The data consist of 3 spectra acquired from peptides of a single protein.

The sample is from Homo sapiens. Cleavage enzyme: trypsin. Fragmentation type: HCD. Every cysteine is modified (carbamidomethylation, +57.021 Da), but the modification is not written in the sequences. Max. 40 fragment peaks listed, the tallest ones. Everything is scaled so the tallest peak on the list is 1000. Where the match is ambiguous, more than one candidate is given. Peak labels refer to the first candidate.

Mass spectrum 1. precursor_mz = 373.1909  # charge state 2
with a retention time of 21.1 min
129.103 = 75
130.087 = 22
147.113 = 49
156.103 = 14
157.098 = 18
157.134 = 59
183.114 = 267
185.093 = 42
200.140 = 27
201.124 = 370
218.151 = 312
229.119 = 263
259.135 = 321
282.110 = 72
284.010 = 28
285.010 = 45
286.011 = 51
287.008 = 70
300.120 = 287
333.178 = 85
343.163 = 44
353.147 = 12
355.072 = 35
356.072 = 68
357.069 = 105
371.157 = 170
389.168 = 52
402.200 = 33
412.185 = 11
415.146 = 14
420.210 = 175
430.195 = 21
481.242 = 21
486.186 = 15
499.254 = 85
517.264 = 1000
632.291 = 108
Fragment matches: 147.113: y1; 218.151: y2; 333.178: y3; 420.210: y4; 517.264: y5; 259.135: y5^2+; 632.291: y6; 229.119: b2; 129.103: y1-H2O; 130.087: y1-NH3; 200.140: y2-H2O; 402.200: y4-H2O; 499.254: y5-H2O; 201.124: a2; 157.098: internal PS-CO; 185.093: internal PS; 282.110: internal DPS-H2O; 300.120: internal DPS; 371.157: internal PSDA; 415.146: internal DPSD
Assignment: LDPSDAK 99%

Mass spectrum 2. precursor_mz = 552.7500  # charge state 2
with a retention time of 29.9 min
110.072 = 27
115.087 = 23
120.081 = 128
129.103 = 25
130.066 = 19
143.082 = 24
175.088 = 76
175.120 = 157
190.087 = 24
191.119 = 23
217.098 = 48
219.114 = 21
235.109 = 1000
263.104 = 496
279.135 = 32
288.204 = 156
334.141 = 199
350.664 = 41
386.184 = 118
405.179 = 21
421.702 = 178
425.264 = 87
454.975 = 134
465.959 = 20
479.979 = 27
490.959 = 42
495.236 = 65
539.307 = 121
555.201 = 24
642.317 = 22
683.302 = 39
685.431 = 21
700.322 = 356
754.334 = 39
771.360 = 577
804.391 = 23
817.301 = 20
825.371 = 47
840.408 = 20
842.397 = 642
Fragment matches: 175.120: y1; 288.204: y2; 425.264: y3; 700.322: y5; 350.664: y5^2+; 771.360: y6; 386.184: y6^2+; 842.397: y7; 421.702: y7^2+; 495.236: y8^2+; 263.104: b2; 334.141: b3; 405.179: b4; 817.301: b7; 683.302: y5-NH3; 754.334: y6-NH3; 825.371: y7-NH3; 235.109: a2; 115.087: internal AA-CO; 143.082: internal AA; 191.119: internal FA-CO; 219.114: internal FA; 110.072: immonium H; 120.081: immonium F
Assignment: DFAACN[Deamidated]HLR 99%

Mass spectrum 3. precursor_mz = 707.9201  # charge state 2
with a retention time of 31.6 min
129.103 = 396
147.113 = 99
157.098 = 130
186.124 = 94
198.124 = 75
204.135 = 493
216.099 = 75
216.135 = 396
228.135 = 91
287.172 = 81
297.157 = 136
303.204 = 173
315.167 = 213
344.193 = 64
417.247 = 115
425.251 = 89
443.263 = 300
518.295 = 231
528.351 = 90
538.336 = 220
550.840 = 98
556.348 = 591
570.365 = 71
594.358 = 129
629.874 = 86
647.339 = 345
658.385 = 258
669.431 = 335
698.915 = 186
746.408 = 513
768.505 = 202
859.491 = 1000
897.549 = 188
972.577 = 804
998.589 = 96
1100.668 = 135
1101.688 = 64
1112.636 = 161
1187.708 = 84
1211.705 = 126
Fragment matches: 147.113: y1; 204.135: y2; 303.204: y3; 417.247: y4; 518.295: y5; 647.339: y6; 746.408: y7; 859.491: y8; 972.577: y9; 1100.668: y10; 550.840: y10^2+; 1187.708: y11; 594.358: y11^2+; 629.874: y12^2+; 658.385: y13^2+; 157.098: b2; 228.135: b3; 315.167: b4; 443.263: b5; 556.348: b6; 669.431: b7; 768.505: b8; 897.549: b9; 998.589: b10; 1112.636: b11; 1211.705: b12; 186.124: y2-H2O; 297.157: b4-H2O; 425.251: b5-H2O; 538.336: b6-H2O; 129.103: a2; 287.172: a4; 528.351: a6; 698.915: prec-H2O^2+; 198.124: internal SK-H2O; 216.099: internal TN; 216.135: internal SK; 344.193: internal GASK
Assignment: VGASKIIVETNVGK 99%

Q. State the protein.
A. Pancreatic triacylglycerol lipase (PNLIP, P16233).

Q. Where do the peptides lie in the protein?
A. LDPSDAK (208-214), DFAACNHLR (274-282), VGASKIIVETNVGK (431-444).

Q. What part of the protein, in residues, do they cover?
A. Covered residues: 30/465 (6%).